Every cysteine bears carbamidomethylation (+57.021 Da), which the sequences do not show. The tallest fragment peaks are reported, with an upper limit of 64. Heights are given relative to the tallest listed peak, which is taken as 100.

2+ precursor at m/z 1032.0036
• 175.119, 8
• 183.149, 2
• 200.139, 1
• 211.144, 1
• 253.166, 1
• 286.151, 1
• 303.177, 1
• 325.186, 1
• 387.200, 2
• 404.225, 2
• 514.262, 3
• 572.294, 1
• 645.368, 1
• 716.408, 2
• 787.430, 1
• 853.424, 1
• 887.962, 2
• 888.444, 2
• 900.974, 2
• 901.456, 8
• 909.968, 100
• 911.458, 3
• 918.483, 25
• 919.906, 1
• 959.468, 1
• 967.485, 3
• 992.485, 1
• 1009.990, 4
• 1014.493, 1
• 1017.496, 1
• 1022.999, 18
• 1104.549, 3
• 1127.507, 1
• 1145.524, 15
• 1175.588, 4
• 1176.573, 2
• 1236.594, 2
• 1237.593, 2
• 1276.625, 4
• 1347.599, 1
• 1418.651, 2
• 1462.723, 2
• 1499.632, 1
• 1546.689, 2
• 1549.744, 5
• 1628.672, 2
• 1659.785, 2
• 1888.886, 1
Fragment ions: y1 at 175.12 | y2-NH3 at 286.15 | y2 at 303.18 | y3-NH3 at 387.20 | y3 at 404.23 | b4 at 514.26 | y5 at 645.37 | y6 at 716.41 | y15++ at 853.42 | y8-NH3 at 901.46 | y16++ at 909.97 | y8 at 918.48 | b8 at 959.47 | y17++ at 967.49 | prec-H2O++ at 1023.00 | y10 at 1104.55 | b10-H2O at 1127.51 | b10 at 1145.52 | y11 at 1175.59 | y12 at 1276.63 | b12 at 1347.60 | b13 at 1418.65 | y13 at 1462.72 | b14 at 1546.69 | y14 at 1549.74 | b15 at 1659.79 | b17 at 1888.89
Assignment: EDLRSWTAADMAAQITQR
Estimated confidence: 0.99
Matched intensity: 86%; Bond coverage: 15 of 17; Order taken from the database: A9-D10, M11-A12

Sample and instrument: The biological source of the sample is Homo sapiens. Conditions of this sample: material: high-grade serous ovarian tumour tissue; clinical group: high-grade serous ovarian cancer. Fragmentation by HCD.